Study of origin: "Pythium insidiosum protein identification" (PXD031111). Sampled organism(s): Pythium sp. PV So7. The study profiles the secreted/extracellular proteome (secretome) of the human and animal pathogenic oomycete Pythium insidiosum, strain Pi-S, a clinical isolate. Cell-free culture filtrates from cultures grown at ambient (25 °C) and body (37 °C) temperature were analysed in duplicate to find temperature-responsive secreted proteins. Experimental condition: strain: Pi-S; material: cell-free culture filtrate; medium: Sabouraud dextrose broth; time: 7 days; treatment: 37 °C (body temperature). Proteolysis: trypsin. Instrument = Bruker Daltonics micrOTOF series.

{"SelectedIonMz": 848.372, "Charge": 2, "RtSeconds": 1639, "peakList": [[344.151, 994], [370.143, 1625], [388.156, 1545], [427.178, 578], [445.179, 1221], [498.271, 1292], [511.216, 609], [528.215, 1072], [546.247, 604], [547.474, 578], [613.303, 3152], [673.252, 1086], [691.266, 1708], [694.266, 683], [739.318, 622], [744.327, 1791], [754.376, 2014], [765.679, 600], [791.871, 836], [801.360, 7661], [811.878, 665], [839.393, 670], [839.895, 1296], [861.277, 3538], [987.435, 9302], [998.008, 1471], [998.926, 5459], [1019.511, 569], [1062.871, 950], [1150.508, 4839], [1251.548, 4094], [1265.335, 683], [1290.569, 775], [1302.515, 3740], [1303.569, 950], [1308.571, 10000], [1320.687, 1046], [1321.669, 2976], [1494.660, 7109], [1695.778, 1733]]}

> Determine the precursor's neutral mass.
1694.729 Da, from (m/z − 1.00728) × 2.

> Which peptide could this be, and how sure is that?
NSWGTYWGMN[Deamidated]GFFK, high

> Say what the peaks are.
| m/z | ion |
|---|---|
| 1308.57 | y11 |
| 987.44 | y8 |
| 801.36 | y7 |
| 1494.66 | y12 |
| 1150.51 | y9 |
| 1251.55 | y10 |
| 613.30 | y5 |
| 744.33 | y6 |
| 388.16 | b3 |
| 498.27 | y4 |
| 445.18 | b4 |
| 528.22 | b5-18 |
| 1290.57 | y11-18 |
| 739.32 | y12-17^2+ |
| 427.18 | b4-18 |

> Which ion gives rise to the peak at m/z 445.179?
Assignment for m/z 445.179: b4, i.e. the first 4 residues (NSWG), charge 1+.

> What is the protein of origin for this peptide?
Peptidase C1A papain C-terminal domain-containing protein (Poli38472_012244, A0A8K1CQH8, Pythium oligandrum), residues 272 to 285; number of other genes with the same peptide: 3.

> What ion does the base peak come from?
m/z 1308.571 is labelled y11, which refers to the last 11 residues (GTYWGMNGFFK), charge 1+.

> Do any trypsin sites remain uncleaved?
Zero.